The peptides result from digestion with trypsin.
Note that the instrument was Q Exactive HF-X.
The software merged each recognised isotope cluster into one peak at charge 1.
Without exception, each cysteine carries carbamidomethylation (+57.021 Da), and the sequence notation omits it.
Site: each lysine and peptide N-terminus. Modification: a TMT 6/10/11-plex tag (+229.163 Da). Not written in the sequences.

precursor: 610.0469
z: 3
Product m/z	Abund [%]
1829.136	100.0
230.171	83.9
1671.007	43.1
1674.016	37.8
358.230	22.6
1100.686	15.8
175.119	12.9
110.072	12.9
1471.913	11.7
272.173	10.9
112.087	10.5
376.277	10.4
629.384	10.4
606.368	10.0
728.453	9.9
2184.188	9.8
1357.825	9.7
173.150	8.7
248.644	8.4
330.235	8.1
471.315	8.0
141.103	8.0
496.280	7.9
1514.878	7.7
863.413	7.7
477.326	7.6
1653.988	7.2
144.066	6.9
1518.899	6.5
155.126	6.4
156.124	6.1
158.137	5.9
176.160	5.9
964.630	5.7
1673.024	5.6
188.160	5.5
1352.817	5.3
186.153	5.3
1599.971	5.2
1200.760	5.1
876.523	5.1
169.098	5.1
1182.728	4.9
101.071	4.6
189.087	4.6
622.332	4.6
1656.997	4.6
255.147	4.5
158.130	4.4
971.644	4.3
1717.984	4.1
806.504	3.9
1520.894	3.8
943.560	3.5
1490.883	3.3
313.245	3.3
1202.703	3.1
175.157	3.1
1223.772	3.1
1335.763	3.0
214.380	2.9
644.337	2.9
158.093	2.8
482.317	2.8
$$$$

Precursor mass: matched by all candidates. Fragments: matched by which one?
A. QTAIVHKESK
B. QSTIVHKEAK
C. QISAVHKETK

Candidate C, QISAVHKETK.

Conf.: 99%
Matched peaks: 101.071 (imm Q), 110.072 (imm H), 230.171 (whole tag), 330.235 (a1), 358.230 (b1), 376.277 (y1), 471.315 (b2), 477.326 (y2), 482.317 (y4^2), 606.368 (y3), 629.384 (b4), 728.453 (b5), 1100.686 (y5), 1182.728 (y6-17), 1357.825 (y8)